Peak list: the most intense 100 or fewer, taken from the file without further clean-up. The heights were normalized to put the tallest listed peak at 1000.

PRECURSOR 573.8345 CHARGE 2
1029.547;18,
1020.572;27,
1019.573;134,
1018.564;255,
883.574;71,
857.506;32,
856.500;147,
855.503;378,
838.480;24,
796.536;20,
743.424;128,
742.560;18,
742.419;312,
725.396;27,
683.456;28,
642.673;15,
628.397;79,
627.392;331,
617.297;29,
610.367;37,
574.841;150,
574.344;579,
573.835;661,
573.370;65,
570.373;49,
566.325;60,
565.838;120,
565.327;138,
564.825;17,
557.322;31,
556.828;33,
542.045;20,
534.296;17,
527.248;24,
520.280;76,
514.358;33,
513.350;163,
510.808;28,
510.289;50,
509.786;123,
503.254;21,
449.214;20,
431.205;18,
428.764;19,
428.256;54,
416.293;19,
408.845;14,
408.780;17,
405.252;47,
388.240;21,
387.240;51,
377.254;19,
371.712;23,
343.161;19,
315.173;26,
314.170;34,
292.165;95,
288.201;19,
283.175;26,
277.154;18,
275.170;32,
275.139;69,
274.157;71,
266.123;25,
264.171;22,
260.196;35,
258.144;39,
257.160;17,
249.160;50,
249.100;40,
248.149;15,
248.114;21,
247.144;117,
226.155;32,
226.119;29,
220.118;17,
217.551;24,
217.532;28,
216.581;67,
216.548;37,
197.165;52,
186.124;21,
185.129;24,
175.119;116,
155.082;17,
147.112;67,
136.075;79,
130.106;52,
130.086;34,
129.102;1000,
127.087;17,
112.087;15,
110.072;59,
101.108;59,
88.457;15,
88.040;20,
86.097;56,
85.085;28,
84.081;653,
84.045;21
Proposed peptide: KYIDNPKLR
Confidence in the match: near certain
Mods: none
Formula: C52H87N15O14
Theoretical neutral mass: 1145.6557 Da
Precursor error: -1.1 ppm
Matched intensity: 57%
Backbone bonds with an ion: 8 of 8
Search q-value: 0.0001
Source protein: ATP-dependent RNA helicase DDX1 (Ddx1, Q91VR5)
Position in protein: 311-319
Order taken from the database: none
Identified fragments:
84.081 imm(K-NH3)
85.085 imm(K-NH3) M+1
86.097 imm(L/I)
88.040 imm(D)
101.108 a1
112.087 imm(R-NH3)
136.075 imm(Y)
175.119 y1
226.155 PK internal
249.160 YI-CO internal
264.171 a2
274.157 b2-H2O
275.139 b2-NH3
277.154 YI internal
288.201 y2
292.165 b2
343.161 IDN internal
371.712 y6^2+
377.254 a3
387.240 b3-H2O
388.240 b3-H2O M+1
405.252 b3
416.293 y3
428.256 y7^2+
503.254 b4-NH3
509.786 y8^2+
510.289 y8^2+ M+1
513.350 y4
514.358 y4 M+1
520.280 b4
564.825 precursor-H2O^2+
573.835 precursor^2+
610.367 y5-NH3
617.297 b5-NH3
627.392 y5
628.397 y5 M+1
725.396 y6-NH3
742.419 y6
743.424 y6 M+1
838.480 y7-NH3
855.503 y7
856.500 y7 M+1
857.506 y7 M+2
1018.564 y8
1019.573 y8 M+1
1020.572 y8 M+2

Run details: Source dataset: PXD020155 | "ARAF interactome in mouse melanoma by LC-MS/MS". Material from Mus musculus was analysed. Protease for the digest: trypsin. Fragment spectra were generated by HCD and measured on Q Exactive HF-X.